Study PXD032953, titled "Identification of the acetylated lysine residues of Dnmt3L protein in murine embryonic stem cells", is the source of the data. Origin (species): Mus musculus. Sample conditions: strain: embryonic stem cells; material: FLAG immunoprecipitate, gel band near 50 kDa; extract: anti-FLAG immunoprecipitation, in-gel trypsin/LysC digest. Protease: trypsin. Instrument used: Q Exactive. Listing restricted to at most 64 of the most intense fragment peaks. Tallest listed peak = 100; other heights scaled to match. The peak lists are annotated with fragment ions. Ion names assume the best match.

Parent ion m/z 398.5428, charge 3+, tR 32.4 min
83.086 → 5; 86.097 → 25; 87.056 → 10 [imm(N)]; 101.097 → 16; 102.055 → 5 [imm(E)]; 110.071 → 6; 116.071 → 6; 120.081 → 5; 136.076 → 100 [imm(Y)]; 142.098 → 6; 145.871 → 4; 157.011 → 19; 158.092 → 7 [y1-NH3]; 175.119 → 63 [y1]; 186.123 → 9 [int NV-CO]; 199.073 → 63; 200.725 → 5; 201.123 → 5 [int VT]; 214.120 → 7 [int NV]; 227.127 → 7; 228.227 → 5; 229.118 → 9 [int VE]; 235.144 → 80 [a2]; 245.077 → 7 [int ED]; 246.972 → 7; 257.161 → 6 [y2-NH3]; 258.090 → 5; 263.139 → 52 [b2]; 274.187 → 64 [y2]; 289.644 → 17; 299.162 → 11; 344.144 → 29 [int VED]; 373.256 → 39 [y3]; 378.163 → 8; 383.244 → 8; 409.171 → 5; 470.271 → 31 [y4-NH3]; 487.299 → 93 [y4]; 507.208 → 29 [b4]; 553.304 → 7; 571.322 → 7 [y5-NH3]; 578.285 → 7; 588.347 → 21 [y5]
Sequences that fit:
- YVEDVTNVVR (confidence 99%)
PTMs: none
Chemical formula: C52H84N14O18
Share of listed intensity explained: 73%
Bond coverage: 7 of 9
Protein's organism: Mus musculus
Neutral mass: 1192.607 Da